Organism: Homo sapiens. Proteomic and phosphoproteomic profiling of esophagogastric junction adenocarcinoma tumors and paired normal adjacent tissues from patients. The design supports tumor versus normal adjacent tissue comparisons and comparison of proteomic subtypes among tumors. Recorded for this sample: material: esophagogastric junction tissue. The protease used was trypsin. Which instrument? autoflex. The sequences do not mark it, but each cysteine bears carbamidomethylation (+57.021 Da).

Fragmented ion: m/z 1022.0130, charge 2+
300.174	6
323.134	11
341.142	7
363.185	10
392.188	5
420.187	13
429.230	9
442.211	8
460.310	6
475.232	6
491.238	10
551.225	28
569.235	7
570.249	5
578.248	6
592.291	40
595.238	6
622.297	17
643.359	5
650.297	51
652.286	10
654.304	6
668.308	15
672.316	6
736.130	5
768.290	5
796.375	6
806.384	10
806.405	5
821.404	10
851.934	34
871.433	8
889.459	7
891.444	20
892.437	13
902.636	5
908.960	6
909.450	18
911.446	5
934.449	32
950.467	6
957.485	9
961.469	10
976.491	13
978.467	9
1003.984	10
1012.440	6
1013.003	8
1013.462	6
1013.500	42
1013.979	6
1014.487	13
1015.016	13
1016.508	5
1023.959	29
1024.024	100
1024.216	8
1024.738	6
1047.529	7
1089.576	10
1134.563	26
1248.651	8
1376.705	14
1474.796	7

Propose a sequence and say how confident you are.
EPNPMVQLSIQDVTQESK
Certainty: 0.99

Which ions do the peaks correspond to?
323.134 = b3-H2O | 341.142 = b3 | 363.185 = y3 | 420.187 = b4-H2O | 442.211 = NPMV internal | 491.238 = y4 | 551.225 = b5-H2O | 569.235 = b5 | 592.291 = y5 | 650.297 = b6-H2O | 668.308 = b6 | 796.375 = b7 | 806.384 = y7 | 851.934 = y15^2 | 891.444 = b8-H2O | 892.437 = b8-NH3 | 908.960 = y16^2 | 909.450 = b8 | 934.449 = y8 | 957.485 = y17^2 | 978.467 = b9-H2O | 1013.003 = precursor-H2O^2 | 1013.500 = precursor-NH3^2 | 1047.529 = y9 | 1134.563 = y10 | 1474.796 = y13

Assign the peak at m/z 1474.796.
The m/z 1474.796 peak is y13, meaning the last 13 residues (VQLSIQDVTQESK), charge 1+.

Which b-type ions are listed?
b3, b5, b6, b7 and b8.

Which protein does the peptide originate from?
Extended synaptotagmin-1 (ESYT1, Q9BSJ8), residues 498 to 515.